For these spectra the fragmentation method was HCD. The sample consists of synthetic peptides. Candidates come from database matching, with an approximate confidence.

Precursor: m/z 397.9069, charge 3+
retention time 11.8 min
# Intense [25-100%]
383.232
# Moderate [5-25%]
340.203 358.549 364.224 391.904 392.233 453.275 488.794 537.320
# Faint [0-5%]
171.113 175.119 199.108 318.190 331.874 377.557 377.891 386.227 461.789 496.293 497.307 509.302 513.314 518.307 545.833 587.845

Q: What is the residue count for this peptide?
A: The peptide is 10 residues long.

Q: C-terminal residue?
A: Arginine, symbol R.

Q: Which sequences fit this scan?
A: TPAPRRPLQR
Confidence in the match: 99%

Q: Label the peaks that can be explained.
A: 171.11 [a2]; 175.12 [y1]; 199.11 [b2]; 331.87 [y8 3+]; 340.20 [b6 2+]; 364.22 [y9 3+]; 391.90 [parent-H2O 3+]; 392.23 [parent-NH3 3+]; 453.28 [y7-NH3 2+]; 461.79 [y7 2+]; 488.79 [y8-NH3 2+]; 496.29 [y4-NH3]; 497.31 [y8 2+]; 509.30 [b9 2+]; 513.31 [y4]; 537.32 [y9-NH3 2+]; 545.83 [y9 2+]